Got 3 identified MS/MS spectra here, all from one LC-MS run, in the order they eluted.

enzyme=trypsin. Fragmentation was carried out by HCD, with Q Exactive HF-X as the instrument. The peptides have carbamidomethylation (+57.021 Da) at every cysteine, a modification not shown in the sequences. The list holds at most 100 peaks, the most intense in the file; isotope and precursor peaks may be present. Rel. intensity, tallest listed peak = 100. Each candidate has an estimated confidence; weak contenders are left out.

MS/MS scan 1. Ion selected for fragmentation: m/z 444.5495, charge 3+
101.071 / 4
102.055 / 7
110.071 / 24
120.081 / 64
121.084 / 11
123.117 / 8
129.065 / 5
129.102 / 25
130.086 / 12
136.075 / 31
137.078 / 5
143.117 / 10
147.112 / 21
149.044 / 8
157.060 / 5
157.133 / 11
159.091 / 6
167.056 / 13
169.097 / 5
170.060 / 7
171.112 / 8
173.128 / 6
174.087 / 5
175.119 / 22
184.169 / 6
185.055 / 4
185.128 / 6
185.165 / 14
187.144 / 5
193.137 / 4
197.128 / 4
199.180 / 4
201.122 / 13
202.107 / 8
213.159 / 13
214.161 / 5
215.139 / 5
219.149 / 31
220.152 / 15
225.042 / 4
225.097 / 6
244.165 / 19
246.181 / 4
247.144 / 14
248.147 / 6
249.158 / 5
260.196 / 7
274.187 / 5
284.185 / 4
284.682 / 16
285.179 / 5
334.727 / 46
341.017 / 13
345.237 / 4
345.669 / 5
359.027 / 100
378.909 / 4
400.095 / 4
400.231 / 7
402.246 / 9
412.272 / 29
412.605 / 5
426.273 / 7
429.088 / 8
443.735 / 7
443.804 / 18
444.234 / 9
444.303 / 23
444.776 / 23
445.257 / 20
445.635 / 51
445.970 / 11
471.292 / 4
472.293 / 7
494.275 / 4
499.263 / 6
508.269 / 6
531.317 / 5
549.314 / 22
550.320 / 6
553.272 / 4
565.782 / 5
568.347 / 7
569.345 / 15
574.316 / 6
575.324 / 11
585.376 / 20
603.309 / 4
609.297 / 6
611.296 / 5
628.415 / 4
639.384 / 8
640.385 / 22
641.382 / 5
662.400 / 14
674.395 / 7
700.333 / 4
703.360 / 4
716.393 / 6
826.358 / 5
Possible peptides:
1. NSDESHIFQVR (secure, 99%)
Formula: C56H86N18O20
Monoisotopic mass: 1330.6266 Da
Assignments:
- 175.119: y1
- 274.187: y2
- 402.246: y3
- 549.314: y4
- 662.400: y5
- 400.231: y6²⁺
- 508.269: y8²⁺
- 565.782: y9²⁺
- 609.297: y10²⁺
- 499.263: y8-H2O²⁺
- 185.055: b2-NH3
- 174.087: a2
- 101.071: imm Q
- 102.055: imm E
- 110.071: imm H
- 120.081: imm F
- 121.084: imm F+i
- 550.320: y4+i

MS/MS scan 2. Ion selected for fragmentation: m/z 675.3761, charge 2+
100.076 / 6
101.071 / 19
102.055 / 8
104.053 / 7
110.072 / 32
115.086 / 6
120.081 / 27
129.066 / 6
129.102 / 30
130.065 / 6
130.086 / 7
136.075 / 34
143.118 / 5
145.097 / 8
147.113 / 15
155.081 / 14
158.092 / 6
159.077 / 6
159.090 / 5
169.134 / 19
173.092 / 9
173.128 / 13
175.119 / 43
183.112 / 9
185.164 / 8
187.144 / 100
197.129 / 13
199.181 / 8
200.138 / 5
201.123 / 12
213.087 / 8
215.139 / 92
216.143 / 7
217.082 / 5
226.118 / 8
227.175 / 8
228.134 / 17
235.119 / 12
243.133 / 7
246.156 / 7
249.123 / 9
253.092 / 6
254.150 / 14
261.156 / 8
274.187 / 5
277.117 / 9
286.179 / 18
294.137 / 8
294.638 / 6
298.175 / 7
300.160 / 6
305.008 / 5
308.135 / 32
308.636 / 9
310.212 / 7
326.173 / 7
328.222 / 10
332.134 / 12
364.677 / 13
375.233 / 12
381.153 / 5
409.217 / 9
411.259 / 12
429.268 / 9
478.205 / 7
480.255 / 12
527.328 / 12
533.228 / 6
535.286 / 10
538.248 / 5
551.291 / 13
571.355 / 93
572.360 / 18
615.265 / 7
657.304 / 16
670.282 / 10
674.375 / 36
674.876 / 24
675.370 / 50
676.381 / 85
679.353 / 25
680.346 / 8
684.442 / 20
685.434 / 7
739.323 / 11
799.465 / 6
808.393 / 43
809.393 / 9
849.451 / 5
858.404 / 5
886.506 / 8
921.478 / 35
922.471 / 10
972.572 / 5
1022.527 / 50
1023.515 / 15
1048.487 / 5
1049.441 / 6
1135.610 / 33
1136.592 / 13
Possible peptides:
1. TLLTLEQAAYAR (secure, 99%)
Formula: C60H100N16O19
Monoisotopic mass: 1348.7351 Da
Assignments:
- 175.119: y1
- 246.156: y2
- 409.217: y3
- 480.255: y4
- 551.291: y5
- 679.353: y6
- 808.393: y7
- 921.478: y8
- 1022.527: y9
- 1135.610: y10
- 215.139: b2
- 328.222: b3
- 429.268: b4
- 158.092: y1-NH3
- 197.129: b2-H2O
- 310.212: b3-H2O
- 411.259: b4-H2O
- 187.144: a2
- 675.370: parent²⁺
- 101.071: imm Q
- 102.055: imm E
- 136.075: imm Y
- 216.143: b2+i
- 809.393: y7+i

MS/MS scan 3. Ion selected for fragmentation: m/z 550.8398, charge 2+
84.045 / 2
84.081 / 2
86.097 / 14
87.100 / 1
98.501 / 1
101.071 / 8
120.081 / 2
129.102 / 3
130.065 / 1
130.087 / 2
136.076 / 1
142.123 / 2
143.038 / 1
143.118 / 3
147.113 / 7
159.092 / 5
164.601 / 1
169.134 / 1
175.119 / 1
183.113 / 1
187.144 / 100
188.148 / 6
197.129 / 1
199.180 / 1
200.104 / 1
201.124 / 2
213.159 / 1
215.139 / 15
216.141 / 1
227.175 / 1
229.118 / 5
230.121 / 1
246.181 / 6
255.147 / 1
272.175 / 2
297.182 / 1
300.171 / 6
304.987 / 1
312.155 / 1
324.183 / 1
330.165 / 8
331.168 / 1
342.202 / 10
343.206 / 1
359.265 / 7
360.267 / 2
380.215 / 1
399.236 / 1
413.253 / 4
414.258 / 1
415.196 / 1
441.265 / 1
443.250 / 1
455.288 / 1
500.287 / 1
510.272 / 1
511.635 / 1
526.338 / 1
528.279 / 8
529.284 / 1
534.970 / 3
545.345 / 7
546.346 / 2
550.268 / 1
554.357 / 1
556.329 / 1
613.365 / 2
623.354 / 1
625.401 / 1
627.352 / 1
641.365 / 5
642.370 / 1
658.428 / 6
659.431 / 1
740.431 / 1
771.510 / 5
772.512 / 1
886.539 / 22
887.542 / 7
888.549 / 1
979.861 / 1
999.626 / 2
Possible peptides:
1. TLDLLWLVK (secure, 99%)
Formula: C54H89N11O13
Monoisotopic mass: 1099.6641 Da
Assignments:
- 147.113: y1
- 246.181: y2
- 359.265: y3
- 545.345: y4
- 658.428: y5
- 771.510: y6
- 886.539: y7
- 999.626: y8
- 215.139: b2
- 330.165: b3
- 443.250: b4
- 556.329: b5
- 129.102: y1-H2O
- 130.087: y1-NH3
- 197.129: b2-H2O
- 312.155: b3-H2O
- 187.144: a2
- 199.180: int(LL-CO)
- 201.124: int(LD-CO)
- 213.159: int(LV)
- 227.175: int(LL)
- 229.118: int(LD)
- 272.175: int(LW-CO)
- 300.171: int(LW)
- 342.202: int(LDL)
- 399.236: int(WLV)
- 413.253: int(LLW)
- 455.288: int(LDLL)
- 526.338: int(LLWL)
- 528.279: int(DLLW)
- 84.081: imm K-NH3
- 86.097: imm L/I
- 159.092: imm W
- 87.100: imm L/I+i
- 188.148: a2+i
- 216.141: b2+i
- 230.121: int(LD)+i
- 331.168: b3+i
- 343.206: int(LDL)+i
- 360.267: y3+i
- 414.258: int(LLW)+i
- 529.284: int(DLLW)+i
- 546.346: y4+i
- 659.431: y5+i
- 772.512: y6+i
- 887.542: y7+i
- 888.549: y7+2i